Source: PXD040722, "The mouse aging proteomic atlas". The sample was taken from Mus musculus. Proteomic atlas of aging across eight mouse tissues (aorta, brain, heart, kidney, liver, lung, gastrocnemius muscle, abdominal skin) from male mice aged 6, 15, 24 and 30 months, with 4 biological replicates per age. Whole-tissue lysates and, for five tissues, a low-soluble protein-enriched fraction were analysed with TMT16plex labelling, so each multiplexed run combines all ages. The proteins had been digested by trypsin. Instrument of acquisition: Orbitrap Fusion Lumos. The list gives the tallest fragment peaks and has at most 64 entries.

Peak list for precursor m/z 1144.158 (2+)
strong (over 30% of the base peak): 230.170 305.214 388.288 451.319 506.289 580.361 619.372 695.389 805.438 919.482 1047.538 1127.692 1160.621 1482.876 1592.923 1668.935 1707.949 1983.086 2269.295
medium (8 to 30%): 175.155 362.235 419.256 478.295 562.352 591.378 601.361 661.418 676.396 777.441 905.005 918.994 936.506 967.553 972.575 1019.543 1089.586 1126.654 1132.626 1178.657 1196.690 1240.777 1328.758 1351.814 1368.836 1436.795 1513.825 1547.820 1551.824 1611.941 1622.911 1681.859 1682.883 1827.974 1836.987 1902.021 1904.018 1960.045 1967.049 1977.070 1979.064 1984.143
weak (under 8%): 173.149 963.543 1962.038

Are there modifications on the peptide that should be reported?
Yes, the following: a TMTpro tag on the N-terminus, a TMTpro tag on K10 and a TMTpro tag on K13.

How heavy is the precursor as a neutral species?
By the relation M = (m/z − 1.00728) × 2, M is 2286.301 Da.

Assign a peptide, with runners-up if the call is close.
[+304.2071]-GGSLGENQIK[+304.2071]DEK[+304.2071]
Match probability: 99%

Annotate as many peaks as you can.
451.319	y1
580.361	y2
695.389	y3
1127.692	y4
1240.777	y5
1368.836	y6
1482.876	y7
1668.935	y9
963.543	y12^2
362.235	b1
419.256	b2
506.289	b3
619.372	b4
676.396	b5
805.438	b6
919.482	b7
1047.538	b8
1160.621	b9
1592.923	b10
1707.949	b11
1836.987	b12
918.994	b12^2
562.352	y2-H2O
1351.814	y6-NH3
601.361	b4-H2O
478.295	a3
591.378	a4
777.441	a6
1019.543	a8
1132.626	a9
661.418	int IK[+304.2071]D
305.214	intact tag